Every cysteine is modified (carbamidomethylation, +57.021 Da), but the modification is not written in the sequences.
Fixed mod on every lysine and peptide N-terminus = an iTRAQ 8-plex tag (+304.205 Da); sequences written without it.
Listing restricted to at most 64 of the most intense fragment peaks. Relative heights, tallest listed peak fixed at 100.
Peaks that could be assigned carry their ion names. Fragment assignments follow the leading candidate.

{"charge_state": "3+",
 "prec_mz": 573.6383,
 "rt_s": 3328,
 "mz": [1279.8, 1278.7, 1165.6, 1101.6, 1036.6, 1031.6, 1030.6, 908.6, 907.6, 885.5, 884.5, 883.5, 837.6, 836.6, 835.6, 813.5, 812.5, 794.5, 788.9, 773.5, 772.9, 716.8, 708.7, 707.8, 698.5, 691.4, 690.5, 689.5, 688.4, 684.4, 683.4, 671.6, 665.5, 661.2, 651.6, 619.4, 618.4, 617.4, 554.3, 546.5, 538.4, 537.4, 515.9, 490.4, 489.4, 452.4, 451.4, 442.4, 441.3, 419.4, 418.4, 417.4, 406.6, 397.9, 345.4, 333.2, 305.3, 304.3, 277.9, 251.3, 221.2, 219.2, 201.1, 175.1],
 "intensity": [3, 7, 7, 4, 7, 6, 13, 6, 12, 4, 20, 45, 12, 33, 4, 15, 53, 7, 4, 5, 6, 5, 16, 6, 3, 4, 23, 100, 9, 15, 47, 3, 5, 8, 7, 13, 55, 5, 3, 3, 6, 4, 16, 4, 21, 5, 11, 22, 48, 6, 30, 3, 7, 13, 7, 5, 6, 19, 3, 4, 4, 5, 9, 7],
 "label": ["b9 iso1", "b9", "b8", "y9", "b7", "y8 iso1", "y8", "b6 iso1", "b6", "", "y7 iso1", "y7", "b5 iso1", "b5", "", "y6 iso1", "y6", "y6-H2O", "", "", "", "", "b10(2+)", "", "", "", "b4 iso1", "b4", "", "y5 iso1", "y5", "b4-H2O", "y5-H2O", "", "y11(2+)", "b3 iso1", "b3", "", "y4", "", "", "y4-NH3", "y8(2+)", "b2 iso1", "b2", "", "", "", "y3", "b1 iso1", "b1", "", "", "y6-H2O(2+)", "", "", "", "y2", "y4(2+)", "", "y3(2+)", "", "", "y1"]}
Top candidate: LAEAFAEELHER (almost certain)
Mass error: -0.7 ppm | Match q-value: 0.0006 | From protein: Methionine synthase (Mtr, Q9Z2Q4) | Neutral mass: 1717.893 Da

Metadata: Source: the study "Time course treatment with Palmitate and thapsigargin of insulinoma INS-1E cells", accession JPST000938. The sample under study is from Rattus rattus. Enzymatic digestion was performed using trypsin. The mass spectrometer used was LTQ Orbitrap Velos, with CID as the fragmentation method. Expect fragment mass errors of up to 0.5 m/z.